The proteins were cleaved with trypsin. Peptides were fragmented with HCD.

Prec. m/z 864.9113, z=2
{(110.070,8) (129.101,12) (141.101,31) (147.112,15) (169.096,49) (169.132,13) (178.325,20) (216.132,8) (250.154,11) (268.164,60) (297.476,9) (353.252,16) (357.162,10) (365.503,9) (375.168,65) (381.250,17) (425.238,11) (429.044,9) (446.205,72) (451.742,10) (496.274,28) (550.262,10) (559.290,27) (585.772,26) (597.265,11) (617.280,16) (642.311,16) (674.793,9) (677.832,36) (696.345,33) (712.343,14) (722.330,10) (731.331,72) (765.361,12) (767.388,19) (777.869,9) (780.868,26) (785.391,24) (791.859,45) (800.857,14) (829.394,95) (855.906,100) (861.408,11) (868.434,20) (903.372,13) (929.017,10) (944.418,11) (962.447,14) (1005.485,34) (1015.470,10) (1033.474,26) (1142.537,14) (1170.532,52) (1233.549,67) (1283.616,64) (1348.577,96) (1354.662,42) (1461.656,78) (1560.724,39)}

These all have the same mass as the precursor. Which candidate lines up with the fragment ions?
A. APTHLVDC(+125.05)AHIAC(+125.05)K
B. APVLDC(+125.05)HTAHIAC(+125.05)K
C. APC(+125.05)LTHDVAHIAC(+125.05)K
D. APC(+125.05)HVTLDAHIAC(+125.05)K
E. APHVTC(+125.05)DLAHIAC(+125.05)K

APVLDC(+125.05)HTAHIAC(+125.05)K, listed as B. Matching b and y ions: 19 for A, 30 for B, 19 for C, 19 for D and 20 for E.

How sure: 99%
Ion assignments:
147.112 → y1+
375.168 → y2+
446.205 → y3+
559.290 → y4+
696.345 → y5+
767.388 → y6+
868.434 → y7+
1005.485 → y8+
1233.549 → y9+
617.280 → y9++
1348.577 → y10+
674.793 → y10++
1461.656 → y11+
731.331 → y11++
1560.724 → y12+
780.868 → y12++
829.394 → y13++
169.096 → b2+
268.164 → b3+
381.250 → b4+
496.274 → b5+
962.447 → b8+
1033.474 → b9+
1170.532 → b10+
585.772 → b10++
1283.616 → b11+
642.311 → b11++
1354.662 → b12+
677.832 → b12++
791.859 → b13++
129.101 → y1-H2O+
722.330 → y11-H2O++
250.154 → b3-H2O+
944.418 → b8-H2O+
1015.470 → b9-H2O+
141.101 → a2+
353.252 → a4+
1142.537 → a10+
855.906 → parent-H2O++
425.238 → int PVLD
110.070 → H immonium